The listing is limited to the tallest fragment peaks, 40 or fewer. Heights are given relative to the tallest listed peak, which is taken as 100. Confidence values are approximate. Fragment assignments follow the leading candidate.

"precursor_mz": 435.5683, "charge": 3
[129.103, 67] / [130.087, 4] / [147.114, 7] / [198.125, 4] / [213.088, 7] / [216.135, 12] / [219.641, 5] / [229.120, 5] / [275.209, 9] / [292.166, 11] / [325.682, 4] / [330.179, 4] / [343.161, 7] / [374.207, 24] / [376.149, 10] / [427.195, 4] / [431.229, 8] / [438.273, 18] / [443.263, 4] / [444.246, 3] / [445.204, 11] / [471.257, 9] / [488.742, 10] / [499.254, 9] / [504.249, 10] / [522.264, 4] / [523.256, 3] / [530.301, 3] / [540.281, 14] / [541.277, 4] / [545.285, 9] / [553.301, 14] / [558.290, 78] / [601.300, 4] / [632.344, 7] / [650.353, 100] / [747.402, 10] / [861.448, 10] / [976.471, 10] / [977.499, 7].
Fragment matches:
147.114 → y1
275.209 → y2
438.273 → y3
219.641 → y3^2
553.301 → y4
650.353 → y5
325.682 → y5^2
747.402 → y6
374.207 → y6^2
861.448 → y8
431.229 → y8^2
976.471 → y9
488.742 → y9^2
545.285 → y10^2
216.135 → b2
444.246 → b4
558.290 → b6
129.103 → y1-H2O
130.087 → y1-NH3
632.344 → y5-H2O
198.125 → b2-H2O
540.281 → b6-H2O
213.088 → internal PD
229.120 → internal ID
292.166 → internal YK
343.161 → internal IDGG
376.149 → internal PDY
504.249 → internal PDYK
601.300 → internal PPDYK
First choice: SKIDGGPPDYKK
Est. probability: 0.99
Chemical formula: C58H93N15O19 | Theoretical neutral mass: 1303.6772 Da | Mass error: +4.5 ppm | Explained intensity: 88% | Backbone bonds with an ion: 9 of 11 | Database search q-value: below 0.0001 | Protein: Sulfite reductase (NADPH) (DEACI_0669, A0A8S0X3E4) | Location: 2-13 | Species: Acididesulfobacillus acetoxydans | Stretches of unproven order: S1-K2

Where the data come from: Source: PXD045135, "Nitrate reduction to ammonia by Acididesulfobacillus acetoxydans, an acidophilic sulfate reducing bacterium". The sample derives from Acididesulfobacillus acetoxydans. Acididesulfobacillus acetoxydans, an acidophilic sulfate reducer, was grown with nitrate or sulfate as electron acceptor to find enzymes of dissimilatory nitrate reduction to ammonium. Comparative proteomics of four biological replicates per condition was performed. Recorded for this sample: strain: DSM 29876; material: cells; medium: anoxic basal medium with glycerol and yeast extract; time: mid-exponential phase; treatment: nitrate as electron acceptor (20 mM nitrate). Proteins were digested with trypsin. Peptides were fragmented with HCD and the spectra were recorded on Orbitrap Exploris 480.